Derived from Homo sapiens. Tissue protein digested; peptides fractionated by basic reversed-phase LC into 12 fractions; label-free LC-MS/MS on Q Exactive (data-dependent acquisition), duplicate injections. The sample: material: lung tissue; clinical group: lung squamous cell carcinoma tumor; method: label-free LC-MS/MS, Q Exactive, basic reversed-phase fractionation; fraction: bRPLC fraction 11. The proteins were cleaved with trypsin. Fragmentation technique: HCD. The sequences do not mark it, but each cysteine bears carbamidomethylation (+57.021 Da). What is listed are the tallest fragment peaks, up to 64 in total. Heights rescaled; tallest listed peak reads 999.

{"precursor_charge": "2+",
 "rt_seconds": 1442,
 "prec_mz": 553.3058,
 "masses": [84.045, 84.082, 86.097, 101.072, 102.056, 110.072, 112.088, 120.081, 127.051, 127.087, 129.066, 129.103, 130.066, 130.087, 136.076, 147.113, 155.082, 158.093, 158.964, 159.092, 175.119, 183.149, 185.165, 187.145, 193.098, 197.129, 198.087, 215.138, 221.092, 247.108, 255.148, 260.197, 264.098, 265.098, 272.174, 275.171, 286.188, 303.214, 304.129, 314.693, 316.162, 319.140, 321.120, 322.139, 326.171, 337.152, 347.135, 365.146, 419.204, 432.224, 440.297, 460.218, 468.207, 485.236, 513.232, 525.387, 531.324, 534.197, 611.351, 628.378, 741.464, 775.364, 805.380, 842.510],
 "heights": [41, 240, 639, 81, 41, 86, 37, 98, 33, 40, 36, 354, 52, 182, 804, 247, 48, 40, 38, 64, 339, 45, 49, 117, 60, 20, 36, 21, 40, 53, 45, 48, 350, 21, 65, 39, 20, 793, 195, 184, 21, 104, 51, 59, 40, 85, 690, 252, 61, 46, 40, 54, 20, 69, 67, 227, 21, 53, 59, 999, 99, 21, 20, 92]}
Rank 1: [Carbamyl]-GYTIPLDKR (confidence 99%)
PTMs: carbamylation on the N-terminus
Formula: C49H80N14O15
Theoretical neutral mass: 1104.5928 Da
Error: +3.9 ppm
Observed mass: 1104.597 Da
Residues the ladder does not order: G1-Y2, L6-D7
Peak labels: 84.082 (imm. K-NH3); 86.097 (imm. L/I); 112.088 (imm. R-NH3); 136.076 (imm. Y); 158.093 (y1-NH3+); 175.119 (y1+); 187.145 (int. TI-CO); 197.129 (int. TI-H2O); 215.138 (int. TI); 264.098 (b2+); 286.188 (y2-NH3+); 303.214 (y2+); 314.693 (y5++); 326.171 (int. PLD); 337.152 (a3+); 347.135 (b3-H2O+); 365.146 (b3+); 460.218 (b4-H2O+); 531.324 (y4+); 611.351 (y5-NH3+); 628.378 (y5+); 741.464 (y6+); 842.510 (y7+)